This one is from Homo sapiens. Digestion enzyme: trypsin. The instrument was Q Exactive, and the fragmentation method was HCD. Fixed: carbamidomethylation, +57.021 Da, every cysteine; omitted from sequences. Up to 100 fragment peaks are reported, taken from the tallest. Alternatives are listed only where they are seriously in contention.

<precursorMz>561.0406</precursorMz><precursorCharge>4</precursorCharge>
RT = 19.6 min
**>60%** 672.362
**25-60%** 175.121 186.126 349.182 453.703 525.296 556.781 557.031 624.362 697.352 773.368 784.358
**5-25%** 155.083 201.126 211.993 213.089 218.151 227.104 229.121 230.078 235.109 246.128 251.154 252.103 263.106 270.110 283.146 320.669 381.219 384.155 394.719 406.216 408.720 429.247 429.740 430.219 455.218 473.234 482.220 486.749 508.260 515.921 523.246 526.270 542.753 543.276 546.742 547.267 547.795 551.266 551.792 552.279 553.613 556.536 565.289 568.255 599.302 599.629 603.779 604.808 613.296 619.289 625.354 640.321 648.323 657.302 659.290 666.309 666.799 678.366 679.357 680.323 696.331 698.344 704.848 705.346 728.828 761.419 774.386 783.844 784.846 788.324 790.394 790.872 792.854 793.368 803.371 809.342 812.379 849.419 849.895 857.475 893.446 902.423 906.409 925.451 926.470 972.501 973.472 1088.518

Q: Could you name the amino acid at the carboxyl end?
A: It is arginine (R).

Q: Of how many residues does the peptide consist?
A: 19 residues long.

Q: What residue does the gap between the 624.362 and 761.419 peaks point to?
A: Difference 137.057, in line with histidine (H) (residue mass 137.059).

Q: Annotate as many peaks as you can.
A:
| m/z | ion |
|---|---|
| 175.121 | y1 |
| 283.146 | b5-H2O 2+ |
| 381.219 | y6 2+ |
| 408.720 | b7-NH3 2+ |
| 429.247 | y7-NH3 2+ |
| 473.234 | b8-NH3 2+ |
| 508.260 | y4-NH3 |
| 515.921 | y13 3+ |
| 525.296 | y4 |
| 553.613 | y14 3+ |
| 556.536 | precursor-H2O 4+ |
| 556.781 | precursor-NH3 4+ |
| 557.031 | precursor-NH3 4+ iso1 |
| 565.289 | b5-H2O |
| 599.302 | y15 3+ |
| 604.808 | y10 2+ |
| 624.362 | y5 |
| 640.321 | y11 2+ |
| 648.323 | y16 3+ |
| 678.366 | b6-H2O |
| 679.357 | b6-NH3 |
| 696.331 | y12-NH3 2+ |
| 704.848 | y12 2+ |
| 705.346 | y12 2+ iso1 |
| 761.419 | y6 |
| 773.368 | y13 2+ |
| 857.475 | y7-NH3 |

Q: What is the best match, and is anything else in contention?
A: QGIFHIHEACSSIHVNHVR 99%

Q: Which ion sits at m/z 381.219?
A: The ion at m/z 381.219 is y6 2+, corresponding to the last 6 residues (HVNHVR), charge 2+.

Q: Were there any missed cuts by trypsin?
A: No missed sites.

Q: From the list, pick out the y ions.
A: y1, y4, y5, y6, y10, y11, y12, y13, y14, y15 and y16.